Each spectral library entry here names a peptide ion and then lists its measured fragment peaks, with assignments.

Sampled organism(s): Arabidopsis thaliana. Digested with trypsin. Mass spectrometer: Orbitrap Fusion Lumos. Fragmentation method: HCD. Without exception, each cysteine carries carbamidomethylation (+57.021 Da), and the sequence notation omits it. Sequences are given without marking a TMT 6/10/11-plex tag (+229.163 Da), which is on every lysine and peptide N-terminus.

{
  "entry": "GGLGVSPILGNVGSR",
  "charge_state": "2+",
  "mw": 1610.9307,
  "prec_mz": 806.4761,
  "peak_mz": [136.076, 175.119, 178.311, 184.097, 230.171, 247.129, 248.181, 287.193, 289.208, 301.244, 317.203, 329.240, 344.214, 354.215, 376.277, 429.303, 457.298, 514.320, 543.337, 585.395, 589.307, 613.389, 682.413, 699.422, 700.422, 707.356, 739.886, 740.423, 742.425, 759.416, 765.916, 768.900, 773.414, 773.916, 774.422, 774.924, 784.442, 785.446, 797.471, 799.409, 832.951, 846.948, 874.434, 882.471, 883.511, 910.559, 912.532, 939.481, 942.519, 968.531, 990.009, 992.530, 999.561, 1023.642, 1155.650, 1232.642, 1319.674, 1325.750, 1382.780, 1390.716, 1391.713, 1394.722, 1453.800, 1454.804],
  "rel": [4, 7, 25, 5, 28, 6, 5, 3, 3, 4, 3, 5, 2, 5, 7, 3, 3, 4, 3, 2, 3, 7, 2, 2, 10, 2, 4, 2, 6, 3, 3, 3, 3, 5, 8, 100, 5, 5, 3, 3, 3, 2, 2, 3, 4, 4, 7, 6, 4, 3, 2, 3, 7, 2, 6, 4, 5, 2, 2, 4, 8, 3, 6, 14],
  "assignment": ["", "y1", "", "", "intact tag", "", "", "b1", "", "", "", "", "b2", "", "", "a3", "b3", "b4", "", "a5", "y6", "b5", "b6-H2O", "", "b6", "", "", "", "", "", "", "", "", "", "", "", "", "", "b7", "", "", "", "", "", "", "b8", "y9", "", "", "", "", "", "y10", "b9", "y12", "", "", "y14", "", "", "", "", "", ""]
}
How sure: 99%

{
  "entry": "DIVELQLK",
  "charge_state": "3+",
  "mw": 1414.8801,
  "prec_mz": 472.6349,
  "peak_mz": [120.081, 175.156, 178.309, 178.318, 196.145, 197.129, 214.155, 215.139, 223.074, 225.124, 230.170, 242.150, 245.183, 248.181, 279.179, 300.208, 316.201, 330.271, 331.219, 343.255, 344.215, 345.198, 353.182, 356.165, 358.230, 359.213, 375.273, 376.248, 376.276, 386.260, 401.272, 430.287, 444.274, 444.303, 457.277, 458.282, 475.345, 488.359, 489.361, 529.356, 556.355, 557.301, 557.350, 557.424, 599.406, 600.393, 607.330, 617.419, 639.122, 658.398, 685.391, 686.393, 695.466, 713.478, 730.503, 753.473, 771.480, 781.466, 790.281, 799.477, 816.504, 842.523, 899.547, 927.534],
  "rel": [2, 2, 14, 3, 2, 10, 1, 2, 1, 4, 26, 6, 1, 2, 1, 12, 2, 2, 2, 1, 1, 14, 1, 1, 4, 18, 4, 2, 81, 4, 2, 10, 1, 6, 1, 41, 2, 2, 71, 5, 2, 2, 43, 1, 3, 22, 1, 18, 1, 11, 5, 100, 2, 1, 3, 2, 4, 2, 1, 15, 2, 1, 1, 6],
  "assignment": ["", "", "", "", "", "", "internal-LQ-CO", "", "", "", "intact tag", "internal-LQ", "y2 2+", "", "", "", "", "", "", "", "", "b1", "", "", "", "", "", "", "y1", "", "", "a2", "", "", "", "b2", "", "", "y2", "a3", "", "", "b3", "", "y3-H2O", "y3-NH3", "", "y3", "", "a4", "", "b4", "", "y4-NH3", "y4", "", "a5", "b5-H2O", "", "b5", "", "y5-NH3", "a6", "b6"]
}
How sure: 99%